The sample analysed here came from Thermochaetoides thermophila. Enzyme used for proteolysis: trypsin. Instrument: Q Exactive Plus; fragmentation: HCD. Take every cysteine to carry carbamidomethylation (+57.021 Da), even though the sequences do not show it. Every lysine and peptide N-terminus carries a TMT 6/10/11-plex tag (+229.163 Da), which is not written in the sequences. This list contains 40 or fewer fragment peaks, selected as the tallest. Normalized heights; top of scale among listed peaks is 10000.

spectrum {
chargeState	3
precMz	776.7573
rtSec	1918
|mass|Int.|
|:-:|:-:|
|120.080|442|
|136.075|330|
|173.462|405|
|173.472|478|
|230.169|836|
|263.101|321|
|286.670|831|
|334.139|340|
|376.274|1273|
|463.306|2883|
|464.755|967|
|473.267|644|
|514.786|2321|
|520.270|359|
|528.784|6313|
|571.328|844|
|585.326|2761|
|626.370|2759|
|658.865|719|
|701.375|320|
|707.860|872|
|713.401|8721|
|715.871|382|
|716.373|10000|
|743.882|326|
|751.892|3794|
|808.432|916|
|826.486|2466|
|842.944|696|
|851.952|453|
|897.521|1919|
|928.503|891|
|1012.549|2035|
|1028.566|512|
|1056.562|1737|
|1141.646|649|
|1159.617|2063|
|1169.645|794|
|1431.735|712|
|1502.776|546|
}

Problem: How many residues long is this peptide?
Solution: Peptide length = 16 residues.

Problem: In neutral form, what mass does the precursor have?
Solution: M = (m/z − 1.00728) × 3 = 2327.250 Da.

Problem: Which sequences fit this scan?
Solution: RADEINQIFDAISYSK (confident)

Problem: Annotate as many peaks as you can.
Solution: 120.080 = imm(F); 136.075 = imm(Y); 230.169 = tag ion; 263.101 = int(FD); 286.670 = b3++; 334.139 = int(FDA); 376.274 = y1; 463.306 = y2; 464.755 = b6++; 520.270 = b7-NH3++; 528.784 = b7++; 585.326 = b8++; 626.370 = y3; 658.865 = b9++; 701.375 = b4; 707.860 = b10-NH3++; 713.401 = y4; 716.373 = b10++; 751.892 = b11++; 808.432 = b12++; 826.486 = y5; 842.944 = b13-H2O++; 851.952 = b13++; 897.521 = y6; 928.503 = b6; 1012.549 = y7; 1028.566 = a7; 1056.562 = b7; 1141.646 = a8; 1159.617 = y8; 1169.645 = b8; 1431.735 = b10; 1502.776 = b11

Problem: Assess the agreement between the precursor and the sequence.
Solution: theoretical_mz=776.7582; error=-1.1 ppm.

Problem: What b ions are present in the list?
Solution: b3, b4, b6, b7, b8, b9, b10, b11, b12 and b13.